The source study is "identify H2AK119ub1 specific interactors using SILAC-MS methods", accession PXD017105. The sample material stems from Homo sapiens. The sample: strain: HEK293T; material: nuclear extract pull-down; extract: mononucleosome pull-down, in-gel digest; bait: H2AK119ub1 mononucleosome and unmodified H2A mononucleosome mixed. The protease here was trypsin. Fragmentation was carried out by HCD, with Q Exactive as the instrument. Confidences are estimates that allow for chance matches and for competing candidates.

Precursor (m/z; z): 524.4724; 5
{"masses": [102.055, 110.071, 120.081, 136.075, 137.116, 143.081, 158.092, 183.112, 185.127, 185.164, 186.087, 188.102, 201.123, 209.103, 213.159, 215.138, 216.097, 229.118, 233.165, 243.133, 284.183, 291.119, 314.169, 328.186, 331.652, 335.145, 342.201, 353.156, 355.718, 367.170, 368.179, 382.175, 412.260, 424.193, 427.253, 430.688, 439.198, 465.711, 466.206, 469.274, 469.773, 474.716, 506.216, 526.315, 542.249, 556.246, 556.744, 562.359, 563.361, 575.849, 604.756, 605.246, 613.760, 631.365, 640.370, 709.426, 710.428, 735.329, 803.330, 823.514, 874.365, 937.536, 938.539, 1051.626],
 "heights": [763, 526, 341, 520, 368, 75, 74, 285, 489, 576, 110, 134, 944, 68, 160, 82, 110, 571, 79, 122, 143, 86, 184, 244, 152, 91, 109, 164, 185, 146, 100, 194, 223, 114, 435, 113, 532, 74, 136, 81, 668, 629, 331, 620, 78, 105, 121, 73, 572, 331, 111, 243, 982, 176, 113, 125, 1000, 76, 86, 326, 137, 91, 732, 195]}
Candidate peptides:
1. NTHATTHNAYDLEVIDIFK[+8.0142]IER[+10.0083] - 99%
Elemental formula: C103[13C]12H178N26[15N]6O37; Backbone bonds with an ion: 18 of 21; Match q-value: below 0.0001; From protein: Poly [ADP-ribose] polymerase 1 (PARP1, P09874); Organism: Homo sapiens; Observed mass: 2617.326 Da
Labelled peaks: 185.127 = y1; 314.169 = y2; 427.253 = y3; 563.361 = y4; 710.428 = y5; 355.718 = y5(2+); 823.514 = y6; 412.260 = y6(2+); 938.539 = y7; 469.773 = y7(2+); 1051.626 = y8; 526.315 = y8(2+); 575.849 = y9(2+); 640.370 = y10(2+); 216.097 = b2; 353.156 = b3; 424.193 = b4; 382.175 = b7(2+); 439.198 = b8(2+); 474.716 = b9(2+); 556.246 = b10(2+); 613.760 = b11(2+); 631.365 = y10-H2O(2+); 335.145 = b3-H2O; 430.688 = b8-NH3(2+); 465.711 = b9-H2O(2+); 466.206 = b9-NH3(2+); 604.756 = b11-H2O(2+); 605.246 = b11-NH3(2+); 188.102 = a2; 158.092 = internal-NA-CO; 185.164 = internal-VI-CO; 186.087 = internal-NA; 201.123 = internal-DL-CO; 209.103 = internal-HA; 213.159 = internal-VI; 215.138 = internal-LE-CO; 229.118 = internal-DL; 243.133 = internal-LE; 284.183 = internal-FK[+8.0142]; 328.186 = internal-VID; 342.201 = internal-LEV; 102.055 = immonium E; 110.071 = immonium H; 120.081 = immonium F; 136.075 = immonium Y; 556.744 = b10(2+) iso1